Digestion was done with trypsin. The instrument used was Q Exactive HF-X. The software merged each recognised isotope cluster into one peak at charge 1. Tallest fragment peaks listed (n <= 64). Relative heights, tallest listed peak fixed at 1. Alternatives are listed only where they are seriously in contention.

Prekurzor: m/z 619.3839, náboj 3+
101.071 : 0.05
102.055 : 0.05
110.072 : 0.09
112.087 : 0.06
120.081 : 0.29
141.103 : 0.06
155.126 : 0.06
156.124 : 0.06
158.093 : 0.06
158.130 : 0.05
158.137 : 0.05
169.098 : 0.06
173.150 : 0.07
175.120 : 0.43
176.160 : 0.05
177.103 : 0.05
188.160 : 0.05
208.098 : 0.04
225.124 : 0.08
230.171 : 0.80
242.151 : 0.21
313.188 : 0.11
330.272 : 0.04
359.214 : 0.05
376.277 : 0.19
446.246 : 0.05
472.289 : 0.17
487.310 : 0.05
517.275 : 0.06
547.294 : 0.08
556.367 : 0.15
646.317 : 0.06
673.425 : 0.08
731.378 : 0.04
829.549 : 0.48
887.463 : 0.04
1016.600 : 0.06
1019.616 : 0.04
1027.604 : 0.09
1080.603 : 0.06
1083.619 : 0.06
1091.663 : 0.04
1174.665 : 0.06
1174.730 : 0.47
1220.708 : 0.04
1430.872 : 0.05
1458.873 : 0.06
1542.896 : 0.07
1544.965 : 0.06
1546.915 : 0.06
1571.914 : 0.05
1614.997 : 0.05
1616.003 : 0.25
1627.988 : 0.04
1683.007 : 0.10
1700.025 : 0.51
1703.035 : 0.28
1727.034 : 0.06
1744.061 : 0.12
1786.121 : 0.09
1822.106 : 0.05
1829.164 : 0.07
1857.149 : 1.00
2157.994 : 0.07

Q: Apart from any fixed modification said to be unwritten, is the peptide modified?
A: Yes. To report: a TMT 6/10/11-plex tag on K6 and a TMT 6/10/11-plex tag on K8.

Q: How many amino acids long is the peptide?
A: Residues: 12.

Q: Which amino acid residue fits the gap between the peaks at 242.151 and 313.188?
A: The observed gap, 71.037, agrees with the residue mass of alanine (A), 71.037.

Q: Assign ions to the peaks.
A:
y1	175.120
y4	472.289
y5	829.549
y8	1430.872
y10	1614.997
b2	242.151
b3	313.188
b7	1027.604
y1-NH3	158.093
b2-NH3	225.124
immonium Q	101.071
immonium E	102.055
immonium R-NH3	112.087
cleaved tag	230.171

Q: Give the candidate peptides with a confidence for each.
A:
#1 LQALEK(+229.16)DK(+229.16)PSLR	firm

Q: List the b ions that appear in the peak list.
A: b2, b3 and b7.